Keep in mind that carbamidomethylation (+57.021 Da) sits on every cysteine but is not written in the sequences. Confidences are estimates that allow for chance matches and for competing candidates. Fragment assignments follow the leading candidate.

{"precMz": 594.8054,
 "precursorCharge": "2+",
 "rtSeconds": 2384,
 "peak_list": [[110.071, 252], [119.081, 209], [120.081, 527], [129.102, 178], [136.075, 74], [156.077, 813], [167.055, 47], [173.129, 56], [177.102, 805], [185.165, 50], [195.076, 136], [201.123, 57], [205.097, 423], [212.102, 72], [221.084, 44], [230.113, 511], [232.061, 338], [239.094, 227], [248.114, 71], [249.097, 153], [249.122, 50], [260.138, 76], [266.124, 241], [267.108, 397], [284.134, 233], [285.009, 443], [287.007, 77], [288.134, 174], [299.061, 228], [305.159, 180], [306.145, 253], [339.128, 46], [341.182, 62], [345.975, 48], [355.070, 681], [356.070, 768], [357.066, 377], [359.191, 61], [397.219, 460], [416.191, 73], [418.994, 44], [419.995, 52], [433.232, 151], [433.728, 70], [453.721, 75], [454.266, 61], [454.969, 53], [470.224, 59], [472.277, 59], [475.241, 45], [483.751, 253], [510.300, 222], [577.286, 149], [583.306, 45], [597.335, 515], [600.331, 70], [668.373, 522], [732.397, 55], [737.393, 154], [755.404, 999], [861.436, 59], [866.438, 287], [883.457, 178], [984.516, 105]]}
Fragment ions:
755.40: y7
156.08: y1
177.10: a2
120.08: imm(F)
668.37: y6
597.34: y5
230.11: internal TQ
397.22: y3
205.10: b2
267.11: y2-NH3
866.44: y8-NH3
306.15: b3
483.75: y9-H2O++
110.07: imm(H)
266.12: y2-H2O
284.13: y2
510.30: y4
883.46: y8
288.13: b3-H2O
737.39: y7-H2O
433.23: y8-H2O++
984.52: y9
416.19: b4-H2O
212.10: internal TQ-H2O
359.19: internal SASL
201.12: internal SL
173.13: internal SL-CO
249.12: internal FT
Putative peptide: GFTQSASLLQH - 99%
PTMs: none
Elemental formula: C52H81N15O17
Mass error: +2.3 ppm
Share of listed intensity explained: 62%
From protein: Zinc finger protein 843 (ZNF843, Q8N446)
Position in protein: 41-51
Taxon: Homo sapiens

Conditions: Taxon: Homo sapiens. The fragmentation method was HCD.